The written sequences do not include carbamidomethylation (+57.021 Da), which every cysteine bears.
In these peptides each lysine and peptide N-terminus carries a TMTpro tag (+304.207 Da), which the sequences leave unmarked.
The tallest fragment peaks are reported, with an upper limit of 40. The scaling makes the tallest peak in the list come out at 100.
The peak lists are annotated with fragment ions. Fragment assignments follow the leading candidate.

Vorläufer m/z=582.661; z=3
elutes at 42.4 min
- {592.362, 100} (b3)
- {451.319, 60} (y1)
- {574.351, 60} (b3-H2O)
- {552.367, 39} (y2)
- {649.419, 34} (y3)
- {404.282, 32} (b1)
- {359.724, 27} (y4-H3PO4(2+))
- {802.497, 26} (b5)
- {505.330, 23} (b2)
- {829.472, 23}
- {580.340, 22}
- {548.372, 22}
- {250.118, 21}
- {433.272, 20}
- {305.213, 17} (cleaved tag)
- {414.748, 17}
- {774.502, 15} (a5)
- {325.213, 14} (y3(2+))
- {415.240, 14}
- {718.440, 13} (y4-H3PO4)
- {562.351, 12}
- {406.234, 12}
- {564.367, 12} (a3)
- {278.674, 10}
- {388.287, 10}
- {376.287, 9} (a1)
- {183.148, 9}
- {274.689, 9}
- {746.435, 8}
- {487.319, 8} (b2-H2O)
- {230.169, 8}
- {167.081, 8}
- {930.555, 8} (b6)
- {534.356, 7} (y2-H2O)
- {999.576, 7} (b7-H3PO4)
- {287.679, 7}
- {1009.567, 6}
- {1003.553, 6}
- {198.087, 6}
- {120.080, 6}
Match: VTSPLQS(ph)PTK
Match probability: 99%
Next best: none close
Mods: phosphorylation on S7; Theoretical neutral mass: 1744.9621 Da; Bonds covered: 8 of 9; Organism: Homo sapiens; Observed mass: 1744.961 Da; Residues the ladder does not order: P4-L5

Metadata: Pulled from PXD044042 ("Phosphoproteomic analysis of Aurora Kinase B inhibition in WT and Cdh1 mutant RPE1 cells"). Source species: Homo sapiens. Recorded for this sample: strain: RPE1; material: cells; tmt mix: wild type and Cdh1 mutant, barasertib and untreated. Protease for the digest: trypsin. Precursors were fragmented using HCD; instrument: Orbitrap Eclipse.